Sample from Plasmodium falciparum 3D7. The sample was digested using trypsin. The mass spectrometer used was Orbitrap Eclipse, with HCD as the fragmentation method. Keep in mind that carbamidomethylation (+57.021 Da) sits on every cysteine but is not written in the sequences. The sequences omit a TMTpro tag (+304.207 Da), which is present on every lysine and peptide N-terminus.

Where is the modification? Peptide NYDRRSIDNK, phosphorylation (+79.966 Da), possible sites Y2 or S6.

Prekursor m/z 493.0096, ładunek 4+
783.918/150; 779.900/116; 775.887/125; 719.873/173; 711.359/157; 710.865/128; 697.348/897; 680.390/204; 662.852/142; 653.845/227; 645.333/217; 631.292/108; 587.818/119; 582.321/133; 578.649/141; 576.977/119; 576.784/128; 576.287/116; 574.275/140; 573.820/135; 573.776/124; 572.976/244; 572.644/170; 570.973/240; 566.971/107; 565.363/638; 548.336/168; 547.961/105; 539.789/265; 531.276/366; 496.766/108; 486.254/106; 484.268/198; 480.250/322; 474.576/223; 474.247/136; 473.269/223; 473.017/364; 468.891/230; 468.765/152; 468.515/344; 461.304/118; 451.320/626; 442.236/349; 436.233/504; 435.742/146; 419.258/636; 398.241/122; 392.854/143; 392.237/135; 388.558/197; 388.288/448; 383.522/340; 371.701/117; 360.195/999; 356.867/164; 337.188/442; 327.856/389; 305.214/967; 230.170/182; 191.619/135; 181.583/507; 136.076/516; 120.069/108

The site that agrees with b5(3+) at 337.188, b2 at 582.321 and b3 at 697.348 is S6 and not Y2. The location is S6: NYDRRS[+79.9663]IDNK.

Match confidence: almost certain
Peak labels: 136.076 immonium Y, 305.214 cleaved tag, 337.188 b5(3+), 392.854 b6(3+), 419.258 b1, 451.320 y1, 468.515 p-98(4+), 468.765 p-98(4+) M+1, 468.891 b8(3+), 496.766 b5-17(2+), 539.789 b6-98(2+), 548.336 y2-17, 565.363 y2, 582.321 b2, 653.845 b8-98(2+), 680.390 y3, 697.348 b3, 710.865 b9-98(2+), 775.887 y9(2+)